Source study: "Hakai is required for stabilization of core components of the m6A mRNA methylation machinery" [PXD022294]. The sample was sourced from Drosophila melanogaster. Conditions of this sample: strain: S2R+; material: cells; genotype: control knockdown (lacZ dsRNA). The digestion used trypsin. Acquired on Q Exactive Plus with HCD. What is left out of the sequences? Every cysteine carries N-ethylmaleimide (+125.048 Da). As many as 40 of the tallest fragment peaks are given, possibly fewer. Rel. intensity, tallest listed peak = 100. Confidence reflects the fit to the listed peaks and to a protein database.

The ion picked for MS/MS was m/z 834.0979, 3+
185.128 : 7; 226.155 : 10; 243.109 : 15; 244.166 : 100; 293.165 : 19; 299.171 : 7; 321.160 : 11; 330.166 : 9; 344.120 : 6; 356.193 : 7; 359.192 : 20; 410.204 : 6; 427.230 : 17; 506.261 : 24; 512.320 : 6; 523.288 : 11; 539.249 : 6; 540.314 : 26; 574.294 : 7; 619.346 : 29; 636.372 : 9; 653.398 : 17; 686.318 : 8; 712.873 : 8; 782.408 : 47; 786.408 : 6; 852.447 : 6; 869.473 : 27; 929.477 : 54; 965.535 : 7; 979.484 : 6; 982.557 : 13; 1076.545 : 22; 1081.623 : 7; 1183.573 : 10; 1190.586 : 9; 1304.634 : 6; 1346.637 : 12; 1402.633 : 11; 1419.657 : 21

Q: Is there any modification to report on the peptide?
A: None.

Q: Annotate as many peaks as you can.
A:
- 244.166: y2+ +PK
- 359.192: y3+ +D
- 506.261: y4+ +F
- 619.346: y5+ +L
- 782.408: y6+ +Y
- 929.477: y7+ +F
- 1076.545: y8+ +F
- 1190.586: y9+ +N
- 1304.634: y10+ +N
- 1419.657: y11+ +D
- 185.128: b2+ +LA
- 299.171: b3+ +N
- 427.230: b4+ +Q
- 540.314: b5+ +L
- 653.398: b6+ +L
- 869.473: b8+ +TD
- 982.557: b9+ +L
- 1081.623: b10+ +V
- 226.155: y2-H2O+
- 1402.633: y11-NH3+
- 410.204: b4-NH3+
- 523.288: b5-NH3+
- 636.372: b6-NH3+
- 852.447: b8-NH3+
- 965.535: b9-NH3+
- 512.320: a5+
- 243.109: NQ internal
- 330.166: LTD internal
- 344.120: DNN internal
- 356.193: NQL internal
- 539.249: YLFD internal

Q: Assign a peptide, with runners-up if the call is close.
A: LANQLLTDLVDNNFFYLFDPK
Estimated probability: 99%

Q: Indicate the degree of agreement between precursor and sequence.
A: Theory gives m/z 834.0968; the error is then +1.3 ppm.

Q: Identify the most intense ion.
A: The ion at m/z 244.166 is y2+, corresponding to the last 2 residues (PK), charge 1+.

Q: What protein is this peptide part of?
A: Pre-mRNA-processing-splicing factor 8 (Prp8, A1Z8U0), residues 300 to 320 (other genes whose proteins hold it: 1).